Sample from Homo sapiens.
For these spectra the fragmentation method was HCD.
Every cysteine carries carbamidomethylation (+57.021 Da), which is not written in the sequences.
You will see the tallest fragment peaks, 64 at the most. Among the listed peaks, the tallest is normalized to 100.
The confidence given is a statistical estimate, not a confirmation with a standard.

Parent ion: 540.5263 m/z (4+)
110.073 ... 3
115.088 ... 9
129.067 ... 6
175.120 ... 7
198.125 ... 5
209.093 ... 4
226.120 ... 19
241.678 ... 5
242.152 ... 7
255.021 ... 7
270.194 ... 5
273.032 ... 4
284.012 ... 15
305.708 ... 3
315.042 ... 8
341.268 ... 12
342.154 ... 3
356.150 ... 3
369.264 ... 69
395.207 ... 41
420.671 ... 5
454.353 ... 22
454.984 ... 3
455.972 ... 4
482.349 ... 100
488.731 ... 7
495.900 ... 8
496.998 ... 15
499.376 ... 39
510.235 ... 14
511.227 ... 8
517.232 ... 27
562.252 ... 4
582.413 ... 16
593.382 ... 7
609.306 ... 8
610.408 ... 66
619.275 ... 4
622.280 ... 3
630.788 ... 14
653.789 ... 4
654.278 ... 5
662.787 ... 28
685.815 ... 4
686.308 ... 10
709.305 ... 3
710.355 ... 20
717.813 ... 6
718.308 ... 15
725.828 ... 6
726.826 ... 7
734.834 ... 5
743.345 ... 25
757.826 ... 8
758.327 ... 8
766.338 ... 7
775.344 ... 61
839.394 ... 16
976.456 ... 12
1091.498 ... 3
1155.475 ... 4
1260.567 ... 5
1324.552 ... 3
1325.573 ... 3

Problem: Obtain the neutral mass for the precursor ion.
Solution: A neutral mass of 2158.076 Da follows from (m/z − 1.00728) × 4.

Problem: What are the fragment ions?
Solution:
175.12	y1
395.21	y3
510.24	y4
609.31	y5
710.36	y6
839.39	y7
976.46	y8
488.73	y8 2+
562.25	y9 2+
619.28	y10 2+
662.79	y11 2+
775.34	y13 2+
517.23	y13 3+
270.19	b2
369.26	b3
482.35	b4
241.68	b4 2+
610.41	b5
305.71	b5 2+
1260.57	y11-CH4SO
630.79	y11-CH4SO 2+
653.79	y11-H2O 2+
654.28	y11-NH3 2+
717.81	y12-H2O 2+
718.31	y12-NH3 2+
743.35	y13-CH4SO 2+
766.34	y13-H2O 2+
593.38	b5-NH3
341.27	a3
454.35	a4
582.41	a5
198.13	QP-CO internal
226.12	QP internal
242.15	LQ internal
110.07	immonium H

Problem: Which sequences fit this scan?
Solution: RLVLQPQSNM[+15.9949]HETVDGYR
Confidence in the match: 99%
Also possible: -

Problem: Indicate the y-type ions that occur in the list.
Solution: y1, y3, y4, y5, y6, y7, y8, y9, y10, y11 and y13.

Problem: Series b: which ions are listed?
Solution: b2, b3, b4 and b5.

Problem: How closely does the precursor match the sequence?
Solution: Taking 540.5220 as the calculated m/z, the error equals +7.9 ppm.